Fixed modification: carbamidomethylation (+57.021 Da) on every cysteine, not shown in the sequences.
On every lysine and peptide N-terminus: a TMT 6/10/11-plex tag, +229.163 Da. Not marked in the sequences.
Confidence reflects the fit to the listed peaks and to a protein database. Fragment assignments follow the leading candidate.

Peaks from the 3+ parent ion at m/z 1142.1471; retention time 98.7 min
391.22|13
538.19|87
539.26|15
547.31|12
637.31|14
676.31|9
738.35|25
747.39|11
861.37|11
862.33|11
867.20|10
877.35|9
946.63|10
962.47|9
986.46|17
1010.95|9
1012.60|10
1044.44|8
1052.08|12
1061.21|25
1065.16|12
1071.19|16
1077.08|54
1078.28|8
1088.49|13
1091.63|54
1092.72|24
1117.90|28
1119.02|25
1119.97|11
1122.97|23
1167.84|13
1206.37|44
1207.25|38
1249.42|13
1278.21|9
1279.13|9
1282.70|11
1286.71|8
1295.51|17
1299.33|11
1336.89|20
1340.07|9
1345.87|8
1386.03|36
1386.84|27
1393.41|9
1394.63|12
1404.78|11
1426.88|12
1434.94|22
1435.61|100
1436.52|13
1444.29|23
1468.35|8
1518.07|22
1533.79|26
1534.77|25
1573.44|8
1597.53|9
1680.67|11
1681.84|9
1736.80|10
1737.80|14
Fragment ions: y3 +ESR = 391.22, y4 +F = 538.19, y5 +V = 637.31, y6 +T = 738.35, y11 = 1393.41, y15^2 = 946.63, y16^2 +E = 1010.95, y19^2 +DPT = 1167.84, y21^2 +TE = 1282.70, b4 = 676.31, b5 +A = 747.39, b6 +N = 861.37, b7 +T = 962.47, b8 +E = 1091.63, b11 +DPT = 1404.78, b12 +E = 1533.79, b13 +M[Oxidation] = 1680.67, b22^2 = 1394.63, b23^2 +V = 1444.29, b24^2 +F = 1518.07, y11-H3PO4 = 1295.51, y17-H3PO4^2 = 1012.60, b10-NH3 = 1286.71, b17-H2O^2 = 1065.16, b22-H3PO4^2 = 1345.87, b22-H2O^2 = 1386.03, y17^2 or y18-H3PO4^2 = 1061.21, y4+i = 539.26, b8+i = 1092.72, b12+i = 1534.77, b13+i = 1681.84
Rank 1: YGLLANTEDPTEM[Oxidation]AS[Phospho]LDS[Phospho]DEETVFESR (confidence 0.95)
Mods: oxidation on M13, phosphorylation on S15 and phosphorylation on S18
Monoisotopic mass: 3423.4193 Da
Precursor mass error: +0.0 ppm
Share of listed intensity explained: 48%
Bonds covered: 13 of 26
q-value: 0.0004
Order taken from the database: Y1-L4, D9-T11, A14-L16, D17-E21, E25-R27

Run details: Biological source: Homo sapiens. Sample conditions: strain: HEK293T; material: cells; extract: phosphopeptide enrichment (Fe-NTA); fraction: 3. The peptides come from proteins digested with trypsin. Peptides were fragmented with CID and the spectra were recorded on Orbitrap Fusion Lumos. Fragment tolerance: 0.5 m/z.